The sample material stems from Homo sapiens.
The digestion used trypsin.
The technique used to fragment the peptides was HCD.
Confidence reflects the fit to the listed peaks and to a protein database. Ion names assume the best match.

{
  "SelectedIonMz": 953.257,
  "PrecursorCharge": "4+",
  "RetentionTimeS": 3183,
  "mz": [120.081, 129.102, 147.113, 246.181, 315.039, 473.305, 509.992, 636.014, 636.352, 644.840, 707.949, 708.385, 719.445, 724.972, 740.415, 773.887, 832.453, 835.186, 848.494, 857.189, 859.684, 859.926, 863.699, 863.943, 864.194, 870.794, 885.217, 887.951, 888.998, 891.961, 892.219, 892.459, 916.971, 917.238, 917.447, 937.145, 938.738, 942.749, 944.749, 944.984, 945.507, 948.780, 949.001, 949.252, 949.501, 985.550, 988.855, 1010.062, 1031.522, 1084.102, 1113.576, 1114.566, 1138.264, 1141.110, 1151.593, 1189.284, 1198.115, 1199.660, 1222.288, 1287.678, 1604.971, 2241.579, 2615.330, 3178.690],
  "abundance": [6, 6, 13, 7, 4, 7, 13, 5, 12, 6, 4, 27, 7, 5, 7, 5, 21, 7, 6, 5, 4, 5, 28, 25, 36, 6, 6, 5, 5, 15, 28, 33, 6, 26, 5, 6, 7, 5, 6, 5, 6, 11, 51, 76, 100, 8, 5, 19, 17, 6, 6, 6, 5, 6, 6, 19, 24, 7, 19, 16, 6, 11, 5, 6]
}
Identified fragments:
mz,ion
147.11,y1 +K
246.18,y2 +V
473.31,y4 +NL
719.45,y6 +FV
848.49,y7 +E
985.55,y8 +H
1287.68,y11 +SNT
708.39,y12 2+ +K
832.45,b14 2+
889.00,b15 2+ +I
636.01,b16 3+ +E
1010.06,b17 2+ +L
1198.12,b20 2+ +FND
870.79,b22 3+ +KS
129.10,y1-H2O
887.95,y15-NH3 2+
949.00,prec-NH3 4+
120.08,imm(F)
949.25,prec-NH3 4+ 13C
949.50,prec-NH3 4+ 13C2
Candidate peptides:
1) RLEHQGIRIEFVGQIELFNDKSNTHEFVNLVK (0.90)
Chemical formula: C171H269N49O50 | Calculated monoisotopic mass: 3809.0013 Da | Share of listed intensity explained: 47% | Bond coverage: 13 of 31 | Protein match: Vacuolar protein sorting-associated protein 26A (VPS26A, O75436) | Protein positions: 62-93 | Taxon: Homo sapiens